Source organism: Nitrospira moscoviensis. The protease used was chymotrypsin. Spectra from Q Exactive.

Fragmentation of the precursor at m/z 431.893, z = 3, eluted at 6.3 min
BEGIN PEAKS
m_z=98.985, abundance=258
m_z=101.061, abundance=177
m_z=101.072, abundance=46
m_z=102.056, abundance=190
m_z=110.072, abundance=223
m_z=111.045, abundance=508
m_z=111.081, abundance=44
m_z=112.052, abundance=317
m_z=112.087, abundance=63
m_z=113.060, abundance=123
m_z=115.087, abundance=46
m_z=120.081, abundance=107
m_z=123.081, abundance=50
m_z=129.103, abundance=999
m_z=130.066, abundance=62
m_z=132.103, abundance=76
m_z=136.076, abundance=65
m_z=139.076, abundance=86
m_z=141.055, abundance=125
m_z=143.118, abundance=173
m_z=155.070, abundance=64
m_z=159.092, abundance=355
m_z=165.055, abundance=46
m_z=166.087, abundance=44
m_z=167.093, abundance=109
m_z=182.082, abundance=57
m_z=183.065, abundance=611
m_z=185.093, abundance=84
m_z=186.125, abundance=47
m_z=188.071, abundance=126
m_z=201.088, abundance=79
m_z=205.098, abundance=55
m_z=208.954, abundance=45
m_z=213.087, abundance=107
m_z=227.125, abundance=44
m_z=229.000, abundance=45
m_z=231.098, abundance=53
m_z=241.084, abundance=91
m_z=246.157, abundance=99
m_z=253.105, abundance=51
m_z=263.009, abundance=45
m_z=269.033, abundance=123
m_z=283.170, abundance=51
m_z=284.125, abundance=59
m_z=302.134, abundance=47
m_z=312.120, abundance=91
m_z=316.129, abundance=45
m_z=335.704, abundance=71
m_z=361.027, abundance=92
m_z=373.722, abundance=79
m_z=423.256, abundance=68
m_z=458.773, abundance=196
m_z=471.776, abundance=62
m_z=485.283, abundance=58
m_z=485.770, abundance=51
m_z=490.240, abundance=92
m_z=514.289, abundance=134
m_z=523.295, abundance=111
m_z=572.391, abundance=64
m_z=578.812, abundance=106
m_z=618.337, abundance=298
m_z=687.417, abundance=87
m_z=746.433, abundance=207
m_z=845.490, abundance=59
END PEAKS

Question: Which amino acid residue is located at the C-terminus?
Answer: It is tryptophan (W).

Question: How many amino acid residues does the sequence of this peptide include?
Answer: Residues: 10.

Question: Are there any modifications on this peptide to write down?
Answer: Yes, the following: oxidation on M1.

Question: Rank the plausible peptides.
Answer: M[Oxidation]TEAVKKREW
P(correct): 0.99

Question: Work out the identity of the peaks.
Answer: 102.056 (imm E), 112.087 (imm R-NH3), 159.092 (imm W), 185.093 (b2-CH4SO+), 205.098 (y1+), 284.125 (internal-TEA-H2O), 302.134 (internal-TEA), 316.129 (y2-H2O+), 373.722 (y5++), 423.256 (y6++), 458.773 (y7++), 490.240 (y3+), 514.289 (y8-H2O++), 523.295 (y8++), 618.337 (y4+), 746.433 (y5+)

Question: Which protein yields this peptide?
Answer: Small ribosomal subunit protein uS17 (rpsQ, A0A0K2G9L5), residues 1 to 10.

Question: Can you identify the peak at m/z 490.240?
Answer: m/z 490.240 is assigned as y3+, that is, the last 3 residues (REW), charge 1+.

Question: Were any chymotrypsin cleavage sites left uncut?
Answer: Zero missed sites.